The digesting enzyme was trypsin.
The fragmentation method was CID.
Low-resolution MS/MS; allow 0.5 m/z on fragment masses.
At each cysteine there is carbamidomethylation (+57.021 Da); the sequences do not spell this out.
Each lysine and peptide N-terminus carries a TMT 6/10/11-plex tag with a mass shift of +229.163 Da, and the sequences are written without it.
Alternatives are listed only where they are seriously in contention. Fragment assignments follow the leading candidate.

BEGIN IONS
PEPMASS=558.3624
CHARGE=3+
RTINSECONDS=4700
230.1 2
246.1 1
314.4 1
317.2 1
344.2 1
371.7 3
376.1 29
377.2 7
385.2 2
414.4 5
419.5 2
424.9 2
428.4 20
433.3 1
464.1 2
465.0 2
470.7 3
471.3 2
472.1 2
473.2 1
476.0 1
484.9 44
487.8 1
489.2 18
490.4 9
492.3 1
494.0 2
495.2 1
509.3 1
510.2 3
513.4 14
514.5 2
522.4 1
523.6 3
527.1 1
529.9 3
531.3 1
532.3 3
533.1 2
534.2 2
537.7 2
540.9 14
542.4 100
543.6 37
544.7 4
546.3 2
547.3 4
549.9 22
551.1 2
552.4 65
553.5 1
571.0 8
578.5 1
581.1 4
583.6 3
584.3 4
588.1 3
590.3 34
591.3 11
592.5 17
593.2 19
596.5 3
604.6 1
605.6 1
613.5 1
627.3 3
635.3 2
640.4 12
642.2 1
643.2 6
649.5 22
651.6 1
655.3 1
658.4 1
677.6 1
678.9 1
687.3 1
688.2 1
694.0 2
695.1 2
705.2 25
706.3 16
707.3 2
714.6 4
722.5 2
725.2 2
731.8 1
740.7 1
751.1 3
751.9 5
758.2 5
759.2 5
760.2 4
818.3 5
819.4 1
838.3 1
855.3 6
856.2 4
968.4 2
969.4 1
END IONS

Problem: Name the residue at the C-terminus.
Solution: Lysine (K)

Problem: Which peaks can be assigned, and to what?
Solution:
b5^2: 371.7
y1: 376.1
y1 isotope: 377.2
b6^2: 428.4
b7^2: 484.9
y2: 489.2
b8^2: 542.4
precursor-H2O^3: 552.4
y3: 590.3
y3 isotope: 591.3
b9^2: 593.2
b10-H2O^2: 640.4
b10^2: 649.5
y4: 705.2
y5: 818.3
y5 isotope: 819.4
b7: 968.4
b7 isotope: 969.4

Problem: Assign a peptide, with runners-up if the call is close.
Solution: RGVLSLIDTLK - high, 99%

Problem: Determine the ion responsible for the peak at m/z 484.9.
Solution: The ion observed at m/z 484.9 is b7^2. It represents the first 7 residues (RGVLSLI), charge 2+.

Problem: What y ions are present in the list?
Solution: y1, y2, y3, y4 and y5.

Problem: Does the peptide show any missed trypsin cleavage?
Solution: 1, after R1.

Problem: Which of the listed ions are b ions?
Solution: b5, b6, b7, b8, b9 and b10.